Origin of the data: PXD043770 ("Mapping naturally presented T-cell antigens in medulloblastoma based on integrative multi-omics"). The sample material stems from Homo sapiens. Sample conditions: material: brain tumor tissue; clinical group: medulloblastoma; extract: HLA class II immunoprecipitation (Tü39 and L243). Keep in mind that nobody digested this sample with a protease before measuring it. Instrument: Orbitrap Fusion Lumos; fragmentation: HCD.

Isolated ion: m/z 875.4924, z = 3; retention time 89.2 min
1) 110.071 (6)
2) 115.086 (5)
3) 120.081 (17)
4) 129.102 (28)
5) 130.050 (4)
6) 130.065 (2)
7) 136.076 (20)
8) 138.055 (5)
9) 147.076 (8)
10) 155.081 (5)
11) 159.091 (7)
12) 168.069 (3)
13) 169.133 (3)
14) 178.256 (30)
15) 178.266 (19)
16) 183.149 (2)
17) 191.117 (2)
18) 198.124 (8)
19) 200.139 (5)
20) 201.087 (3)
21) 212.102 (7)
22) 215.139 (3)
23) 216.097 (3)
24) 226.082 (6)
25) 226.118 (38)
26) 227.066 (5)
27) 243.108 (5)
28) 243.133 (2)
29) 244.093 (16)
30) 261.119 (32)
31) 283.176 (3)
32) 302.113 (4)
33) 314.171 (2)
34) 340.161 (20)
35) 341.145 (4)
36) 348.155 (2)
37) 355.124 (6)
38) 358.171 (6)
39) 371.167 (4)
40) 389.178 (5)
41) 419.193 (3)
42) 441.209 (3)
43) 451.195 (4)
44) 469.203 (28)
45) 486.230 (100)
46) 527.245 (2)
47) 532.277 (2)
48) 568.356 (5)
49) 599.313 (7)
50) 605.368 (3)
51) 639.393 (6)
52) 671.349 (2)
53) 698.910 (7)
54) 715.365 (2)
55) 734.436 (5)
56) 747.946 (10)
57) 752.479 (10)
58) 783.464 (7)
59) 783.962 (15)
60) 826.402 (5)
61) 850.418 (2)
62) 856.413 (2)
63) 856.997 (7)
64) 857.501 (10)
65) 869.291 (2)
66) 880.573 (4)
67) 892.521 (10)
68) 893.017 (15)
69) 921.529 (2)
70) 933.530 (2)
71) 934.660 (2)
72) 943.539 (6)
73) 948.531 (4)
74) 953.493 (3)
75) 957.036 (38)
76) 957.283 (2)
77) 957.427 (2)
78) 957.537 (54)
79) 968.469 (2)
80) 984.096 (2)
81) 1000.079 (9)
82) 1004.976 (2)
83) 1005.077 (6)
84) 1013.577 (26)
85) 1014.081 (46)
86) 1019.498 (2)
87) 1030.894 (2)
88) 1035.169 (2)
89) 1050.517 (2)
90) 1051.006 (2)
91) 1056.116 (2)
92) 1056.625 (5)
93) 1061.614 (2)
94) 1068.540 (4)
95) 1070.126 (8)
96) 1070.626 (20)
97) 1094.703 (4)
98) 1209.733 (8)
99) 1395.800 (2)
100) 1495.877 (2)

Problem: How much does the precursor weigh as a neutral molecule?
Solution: 2623.455 Da, i.e. (m/z − 1.00728) × 3.

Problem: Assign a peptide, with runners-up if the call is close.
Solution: (+42.01)-AGRKLALKTIDWVAFAEIIPQNQ (probable, 95%)

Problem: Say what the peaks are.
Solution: 120.08 -> imm. F | 130.05 -> y(1)-NH3 | 147.08 -> y(1) | 159.09 -> imm. W | 198.12 -> PQ-CO internal | 201.09 -> AE internal | 215.14 -> TI internal | 226.12 -> PQ internal | 243.11 -> y(2)-H2O | 243.13 -> EI internal | 244.09 -> y(2)-NH3 | 261.12 -> y(2) | 302.11 -> DW internal | 314.17 -> AEI internal | 340.16 -> PQN internal | 348.16 -> FAE internal | 371.17 -> y(3)-H2O | 389.18 -> y(3) | 419.19 -> AFAE internal | 469.20 -> y(4)-NH3 | 486.23 -> y(4) | 568.36 -> b(5) | 599.31 -> y(5) | 605.37 -> b(11)^2+ | 639.39 -> b(6) | 747.95 -> b(13)^2+ | 752.48 -> b(7) | 783.46 -> b(14)^2+ | 857.00 -> b(15)^2+ | 857.50 -> b(15)^2+ iso1 | 880.57 -> b(8) | 892.52 -> b(16)^2+ | 893.02 -> b(16)^2+ iso1 | 948.53 -> b(17)-NH3^2+ | 957.04 -> b(17)^2+ | 957.54 -> b(17)^2+ iso1 | 1013.58 -> b(18)^2+ | 1014.08 -> b(18)^2+ iso1 | 1061.61 -> b(19)-NH3^2+ | 1070.13 -> b(19)^2+ | 1094.70 -> b(10) | 1209.73 -> b(11) | 1395.80 -> b(12)

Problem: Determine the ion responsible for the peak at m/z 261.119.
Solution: That's y(2) at m/z 261.119, in other words the last 2 residues (NQ), charge 1+.

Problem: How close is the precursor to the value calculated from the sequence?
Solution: A theoretical m/z of 875.4901 puts the error at +2.6 ppm.

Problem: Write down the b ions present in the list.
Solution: b5, b6, b7, b8, b10, b11, b12, b13, b14, b15, b16, b17, b18 and b19.